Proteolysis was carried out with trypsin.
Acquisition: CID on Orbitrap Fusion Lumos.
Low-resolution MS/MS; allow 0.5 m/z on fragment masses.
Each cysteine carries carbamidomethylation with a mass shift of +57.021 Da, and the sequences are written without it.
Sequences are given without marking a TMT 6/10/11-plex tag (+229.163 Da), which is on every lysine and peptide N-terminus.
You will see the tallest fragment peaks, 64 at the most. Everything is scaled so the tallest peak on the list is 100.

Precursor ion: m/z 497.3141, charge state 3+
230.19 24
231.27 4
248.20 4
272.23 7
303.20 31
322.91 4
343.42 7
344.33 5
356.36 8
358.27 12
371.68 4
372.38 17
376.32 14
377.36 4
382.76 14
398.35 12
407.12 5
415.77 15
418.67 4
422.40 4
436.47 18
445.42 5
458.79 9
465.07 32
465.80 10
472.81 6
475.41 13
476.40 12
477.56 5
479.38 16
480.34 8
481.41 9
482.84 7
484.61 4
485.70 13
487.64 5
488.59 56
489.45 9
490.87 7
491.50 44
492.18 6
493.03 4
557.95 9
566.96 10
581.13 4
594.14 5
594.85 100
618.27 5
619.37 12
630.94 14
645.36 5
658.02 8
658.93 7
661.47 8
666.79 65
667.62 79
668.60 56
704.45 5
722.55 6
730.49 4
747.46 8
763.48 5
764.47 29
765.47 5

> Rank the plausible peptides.
KGVQGGEK, probability 0.95

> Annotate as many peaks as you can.
358.27 y1-H2O, 372.38 b3 2+, 376.32 y1, 377.36 y1 isotope, 436.47 b4 2+, 465.07 b5 2+, 491.50 p-H2O 3+, 557.95 b7 2+, 619.37 y4, 747.46 y5

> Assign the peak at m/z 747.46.
At m/z 747.46: y5, corresponding to the last 5 residues (QGGEK), charge 1+.

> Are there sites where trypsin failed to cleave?
Yes; the enzyme missed 1, after K1.

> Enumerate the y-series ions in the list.
y1, y4 and y5.